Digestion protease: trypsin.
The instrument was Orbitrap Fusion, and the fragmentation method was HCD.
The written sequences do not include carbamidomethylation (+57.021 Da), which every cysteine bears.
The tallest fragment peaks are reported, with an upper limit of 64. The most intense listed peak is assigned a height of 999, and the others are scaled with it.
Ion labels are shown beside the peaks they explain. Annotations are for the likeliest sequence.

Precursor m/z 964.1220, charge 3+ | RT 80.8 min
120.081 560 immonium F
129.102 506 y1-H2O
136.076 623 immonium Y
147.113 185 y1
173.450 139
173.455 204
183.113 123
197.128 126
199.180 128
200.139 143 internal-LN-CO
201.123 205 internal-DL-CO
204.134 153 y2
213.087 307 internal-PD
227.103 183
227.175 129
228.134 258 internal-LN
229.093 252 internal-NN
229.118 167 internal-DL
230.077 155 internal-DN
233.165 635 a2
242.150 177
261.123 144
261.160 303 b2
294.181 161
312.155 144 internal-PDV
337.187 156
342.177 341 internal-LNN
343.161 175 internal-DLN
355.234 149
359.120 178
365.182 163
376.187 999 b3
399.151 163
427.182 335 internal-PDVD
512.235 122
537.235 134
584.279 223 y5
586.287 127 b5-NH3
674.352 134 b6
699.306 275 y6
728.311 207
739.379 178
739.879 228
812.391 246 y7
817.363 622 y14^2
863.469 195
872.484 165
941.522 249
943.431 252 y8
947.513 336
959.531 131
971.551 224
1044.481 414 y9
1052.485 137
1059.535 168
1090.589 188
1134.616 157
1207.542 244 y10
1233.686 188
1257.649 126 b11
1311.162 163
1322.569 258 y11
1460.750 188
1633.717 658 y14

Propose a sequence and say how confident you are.
- LFDLNAELNNLPDVDYTMLDNHEGK 99%

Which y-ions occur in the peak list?
y1, y2, y5, y6, y7, y8, y9, y10, y11 and y14.